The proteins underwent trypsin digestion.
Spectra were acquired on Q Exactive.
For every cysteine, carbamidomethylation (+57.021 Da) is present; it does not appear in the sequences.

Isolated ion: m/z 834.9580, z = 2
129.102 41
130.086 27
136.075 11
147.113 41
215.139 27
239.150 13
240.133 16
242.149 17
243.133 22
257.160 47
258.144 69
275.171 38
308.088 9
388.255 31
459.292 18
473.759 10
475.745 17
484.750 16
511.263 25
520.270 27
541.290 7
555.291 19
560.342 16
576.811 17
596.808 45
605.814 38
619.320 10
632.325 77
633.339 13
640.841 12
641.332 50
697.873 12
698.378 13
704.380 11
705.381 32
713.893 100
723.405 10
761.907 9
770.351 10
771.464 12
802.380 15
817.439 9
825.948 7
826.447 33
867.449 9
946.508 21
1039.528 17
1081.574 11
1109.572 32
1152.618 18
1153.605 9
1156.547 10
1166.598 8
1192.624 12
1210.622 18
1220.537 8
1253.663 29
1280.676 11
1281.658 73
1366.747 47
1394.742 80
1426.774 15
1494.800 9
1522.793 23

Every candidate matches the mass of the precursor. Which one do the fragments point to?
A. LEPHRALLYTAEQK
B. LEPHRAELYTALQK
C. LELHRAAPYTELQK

Answer: B (LEPHRAELYTALQK).

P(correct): 0.99
Ion assignments:
147.11,y1
275.17,y2
388.26,y3
459.29,y4
560.34,y5
723.41,y6
1426.77,y12
713.89,y12^2
243.13,b2
633.34,b5
704.38,b6
946.51,b8
473.76,b8^2
1109.57,b9
555.29,b9^2
1210.62,b10
605.81,b10^2
1281.66,b11
641.33,b11^2
1394.74,b12
697.87,b12^2
1522.79,b13
761.91,b13^2
129.10,y1-H2O
130.09,y1-NH3
257.16,y2-H2O
258.14,y2-NH3
596.81,b10-H2O^2
632.33,b11-H2O^2
215.14,a2
1081.57,a9
1253.66,a11
1366.75,a12
1494.80,a13
825.95,prec-H2O^2
826.45,prec-NH3^2
242.15,internal LQ
136.08,immonium Y
698.38,b12^2 iso1